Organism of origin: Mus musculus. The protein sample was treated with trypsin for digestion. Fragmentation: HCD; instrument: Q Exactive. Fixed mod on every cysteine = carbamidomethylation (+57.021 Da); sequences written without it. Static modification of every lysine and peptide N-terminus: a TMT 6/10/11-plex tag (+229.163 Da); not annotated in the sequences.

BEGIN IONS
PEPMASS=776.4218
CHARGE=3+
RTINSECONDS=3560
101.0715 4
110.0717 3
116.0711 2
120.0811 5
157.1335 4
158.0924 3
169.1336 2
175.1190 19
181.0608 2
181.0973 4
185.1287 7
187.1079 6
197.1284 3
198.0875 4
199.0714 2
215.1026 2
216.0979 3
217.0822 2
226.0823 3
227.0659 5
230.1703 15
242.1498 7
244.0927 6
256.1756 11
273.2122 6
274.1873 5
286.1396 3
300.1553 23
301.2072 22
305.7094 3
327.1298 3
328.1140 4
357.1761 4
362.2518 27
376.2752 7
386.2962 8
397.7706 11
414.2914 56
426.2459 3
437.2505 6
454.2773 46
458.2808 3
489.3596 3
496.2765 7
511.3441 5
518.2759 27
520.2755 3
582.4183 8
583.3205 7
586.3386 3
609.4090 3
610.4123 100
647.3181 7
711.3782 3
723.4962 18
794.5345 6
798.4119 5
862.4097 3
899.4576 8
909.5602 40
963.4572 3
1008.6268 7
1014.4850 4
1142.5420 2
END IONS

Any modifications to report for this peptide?
Yes (oxidation on M17).

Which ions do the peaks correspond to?
175.12: y1 +R
274.19: y2 +V
518.28: y4 +PM[+15.9949]
647.32: y5 +E
862.41: y7 +SQ
963.46: y8 +T
301.21: b1 +A
414.29: b2 +I
511.34: b3 +P
610.41: b4 +V
723.50: b5 +L
794.53: b6 +A
909.56: b7 +D
1008.63: b8 +V
158.09: y1-NH3
256.18: y2-H2O
454.28: y4-CH4SO
583.32: y5-CH4SO
711.38: y6-CH4SO
798.41: y7-CH4SO
899.46: y8-CH4SO
1014.49: y9-CH4SO
1142.54: y10-CH4SO
273.21: a1
386.30: a2
582.42: a4
157.13: internal-LA-CO
169.13: internal-PV-CO
185.13: internal-LA
187.11: internal-DV-CO
197.13: internal-PV
198.09: internal-SQ-H2O
199.07: internal-DT-H2O
215.10: internal-DV
216.10: internal-SQ
217.08: internal-DT
242.15: internal-LQ
244.09: internal-QD
286.14: internal-ADV
300.16: internal-LAD
357.18: internal-LQD
496.28: internal-PVLAD
101.07: imm. Q
230.17: whole tag

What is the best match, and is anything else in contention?
AIPVLADVLQDTSQEPM[+15.9949]VR (99%)

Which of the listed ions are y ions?
y1, y2, y4, y5, y7 and y8.

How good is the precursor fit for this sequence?
The mass error is +1.3 ppm, as the calculated m/z is 776.4208.

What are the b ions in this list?
b1, b2, b3, b4, b5, b6, b7 and b8.